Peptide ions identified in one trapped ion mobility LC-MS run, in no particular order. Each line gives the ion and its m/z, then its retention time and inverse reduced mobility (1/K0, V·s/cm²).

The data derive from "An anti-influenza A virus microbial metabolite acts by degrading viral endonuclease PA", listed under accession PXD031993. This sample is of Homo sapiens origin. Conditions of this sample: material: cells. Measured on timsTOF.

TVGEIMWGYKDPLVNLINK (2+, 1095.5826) RT 77.7 min; 1/K0 = 1.308
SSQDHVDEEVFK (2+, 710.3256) RT 19.5 min; 1/K0 = 1.011
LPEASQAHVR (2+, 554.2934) RT 9.4 min; 1/K0 = 0.915
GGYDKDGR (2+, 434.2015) RT 2.3 min; 1/K0 = 0.783
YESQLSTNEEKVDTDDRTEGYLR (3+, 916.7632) RT 28.5 min; 1/K0 = 1.099
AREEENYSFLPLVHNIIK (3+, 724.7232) RT 67.2 min; 1/K0 = 0.986
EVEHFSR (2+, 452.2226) RT 10.4 min; 1/K0 = 0.824
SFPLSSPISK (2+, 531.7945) RT 43.3 min; 1/K0 = 0.862
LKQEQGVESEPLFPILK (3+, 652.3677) RT 60.6 min; 1/K0 = 0.934
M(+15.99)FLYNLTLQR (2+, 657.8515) RT 58.4 min; 1/K0 = 0.982
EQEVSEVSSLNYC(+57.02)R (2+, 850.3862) RT 31.5 min; 1/K0 = 1.077
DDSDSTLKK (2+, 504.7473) RT 6.8 min; 1/K0 = 0.829
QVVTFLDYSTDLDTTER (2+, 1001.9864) RT 67.7 min; 1/K0 = 1.192
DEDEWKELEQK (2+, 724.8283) RT 31.0 min; 1/K0 = 1.004
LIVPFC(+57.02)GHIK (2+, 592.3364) RT 44.5 min; 1/K0 = 0.952
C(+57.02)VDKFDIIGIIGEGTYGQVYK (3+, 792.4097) RT 76.7 min; 1/K0 = 1.075
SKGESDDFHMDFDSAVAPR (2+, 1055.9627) RT 40.5 min; 1/K0 = 1.192
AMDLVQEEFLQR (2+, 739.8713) RT 58.6 min; 1/K0 = 1.032
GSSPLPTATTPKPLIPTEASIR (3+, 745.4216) RT 51.9 min; 1/K0 = 0.934
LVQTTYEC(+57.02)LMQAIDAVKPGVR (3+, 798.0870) RT 78.4 min; 1/K0 = 1.044
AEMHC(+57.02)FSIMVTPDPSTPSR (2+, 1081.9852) RT 49.3 min; 1/K0 = 1.263
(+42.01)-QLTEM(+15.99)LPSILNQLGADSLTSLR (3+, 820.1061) RT 78.4 min; 1/K0 = 0.943
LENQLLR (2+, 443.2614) RT 24.5 min; 1/K0 = 0.830
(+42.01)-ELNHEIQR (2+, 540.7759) RT 13.5 min; 1/K0 = 0.903
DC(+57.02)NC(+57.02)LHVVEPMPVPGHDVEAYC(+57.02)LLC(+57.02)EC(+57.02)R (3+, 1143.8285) RT 64.4 min; 1/K0 = 1.102
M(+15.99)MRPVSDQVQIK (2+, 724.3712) RT 20.2 min; 1/K0 = 1.011
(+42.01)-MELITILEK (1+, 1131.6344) RT 89.9 min; 1/K0 = 1.260
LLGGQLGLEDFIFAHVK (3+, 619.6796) RT 81.8 min; 1/K0 = 0.901
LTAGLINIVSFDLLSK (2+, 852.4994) RT 88.8 min; 1/K0 = 1.105
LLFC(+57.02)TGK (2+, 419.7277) RT 33.0 min; 1/K0 = 0.782
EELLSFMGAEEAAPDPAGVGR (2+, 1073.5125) RT 70.5 min; 1/K0 = 1.214
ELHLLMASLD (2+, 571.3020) RT 68.4 min; 1/K0 = 0.909
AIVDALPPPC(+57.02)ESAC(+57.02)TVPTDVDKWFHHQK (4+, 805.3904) RT 62.3 min; 1/K0 = 0.982
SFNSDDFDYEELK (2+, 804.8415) RT 48.6 min; 1/K0 = 1.069
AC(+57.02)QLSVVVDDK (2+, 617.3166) RT 30.9 min; 1/K0 = 0.952
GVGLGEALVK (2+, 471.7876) RT 38.3 min; 1/K0 = 0.831
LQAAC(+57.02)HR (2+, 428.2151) RT 6.4 min; 1/K0 = 0.795
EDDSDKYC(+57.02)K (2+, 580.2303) RT 6.7 min; 1/K0 = 0.890
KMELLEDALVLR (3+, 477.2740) RT 64.3 min; 1/K0 = 0.805
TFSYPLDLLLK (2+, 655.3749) RT 83.3 min; 1/K0 = 0.942
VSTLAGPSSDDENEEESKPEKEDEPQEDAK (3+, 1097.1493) RT 14.7 min; 1/K0 = 1.168
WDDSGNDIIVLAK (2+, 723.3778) RT 56.7 min; 1/K0 = 1.016
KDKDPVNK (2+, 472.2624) RT 0.4 min; 1/K0 = 0.788
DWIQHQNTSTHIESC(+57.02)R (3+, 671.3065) RT 19.3 min; 1/K0 = 0.917
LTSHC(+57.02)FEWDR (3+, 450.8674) RT 28.2 min; 1/K0 = 0.763
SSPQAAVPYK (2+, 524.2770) RT 16.3 min; 1/K0 = 0.848
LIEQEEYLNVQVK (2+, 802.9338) RT 46.6 min; 1/K0 = 1.125
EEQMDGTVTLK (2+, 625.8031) RT 24.0 min; 1/K0 = 0.944
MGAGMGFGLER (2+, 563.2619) RT 43.2 min; 1/K0 = 0.896
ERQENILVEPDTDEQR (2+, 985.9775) RT 25.7 min; 1/K0 = 1.147
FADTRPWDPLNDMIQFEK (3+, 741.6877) RT 76.6 min; 1/K0 = 0.900
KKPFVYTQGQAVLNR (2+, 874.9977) RT 23.7 min; 1/K0 = 1.107
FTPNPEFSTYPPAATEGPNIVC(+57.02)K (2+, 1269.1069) RT 57.2 min; 1/K0 = 1.319
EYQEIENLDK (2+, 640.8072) RT 28.4 min; 1/K0 = 0.957
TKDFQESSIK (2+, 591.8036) RT 9.7 min; 1/K0 = 0.913